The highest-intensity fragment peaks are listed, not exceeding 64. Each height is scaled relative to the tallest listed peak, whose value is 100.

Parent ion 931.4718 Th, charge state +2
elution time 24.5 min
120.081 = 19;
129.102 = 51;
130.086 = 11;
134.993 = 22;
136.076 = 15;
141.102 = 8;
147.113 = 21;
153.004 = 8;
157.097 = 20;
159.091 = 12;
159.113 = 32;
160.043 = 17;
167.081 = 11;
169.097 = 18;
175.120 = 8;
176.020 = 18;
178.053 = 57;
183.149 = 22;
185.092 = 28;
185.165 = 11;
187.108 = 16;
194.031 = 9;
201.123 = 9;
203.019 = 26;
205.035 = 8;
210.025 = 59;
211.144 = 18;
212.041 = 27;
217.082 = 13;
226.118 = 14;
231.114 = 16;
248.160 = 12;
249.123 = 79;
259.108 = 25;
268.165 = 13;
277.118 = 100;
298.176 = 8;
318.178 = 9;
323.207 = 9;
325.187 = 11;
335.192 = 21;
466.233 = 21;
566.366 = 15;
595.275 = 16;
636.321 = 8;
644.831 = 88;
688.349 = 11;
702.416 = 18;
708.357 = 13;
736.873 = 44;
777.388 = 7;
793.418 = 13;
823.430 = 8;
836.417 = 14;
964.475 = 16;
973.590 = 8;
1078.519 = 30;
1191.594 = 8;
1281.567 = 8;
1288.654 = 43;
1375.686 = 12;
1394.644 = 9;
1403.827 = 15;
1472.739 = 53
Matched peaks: 147.113: y1 +K; 248.160: y2 +T; 335.192: y3 +S; 466.233: y4 +M; 595.275: y5 +E; 708.357: y6 +L; 836.417: y7 +Q; 964.475: y8 +Q; 1078.519: y9 +N; 1191.594: y10 +L; 1288.654: y11 +P; 644.831: y11++; 1375.686: y12 +S; 688.349: y12++; 1472.739: y13 +P; 736.873: y13++; 793.418: y14++ +L; 277.118: b2 +EF; 129.102: y1-H2O; 130.086: y1-NH3; 636.321: y11-NH3++; 259.108: b2-H2O; 249.123: a2; 157.097: int PS-CO; 167.081: int PS-H2O; 183.149: int LP-CO; 185.092: int PS; 211.144: int LP; 298.176: int LPS; 325.187: int PLN; 120.081: imm F
Candidate: EFLPSPLNQQLEMSTK
Probability: 99%
Modified residues: none; Chemical formula: C82H132N20O27S; Precursor error: -0.1 ppm; Explained intensity: 61%; Backbone bonds with an ion: 14 of 15; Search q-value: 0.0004; Protein match: RIKEN cDNA 4930407I10 gene (4930407I10Rik, D3Z5T8); Residues: 237-252; Observed mass: 1860.929 Da

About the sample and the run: In terms of species, the sample is from Mus musculus. The sample: material: testis lysate; treatment: immunoprecipitation with anti-SMG7. Peptides were generated by digestion with trypsin. The fragmentation method was HCD, and the measurements were made on LTQ Orbitrap Elite.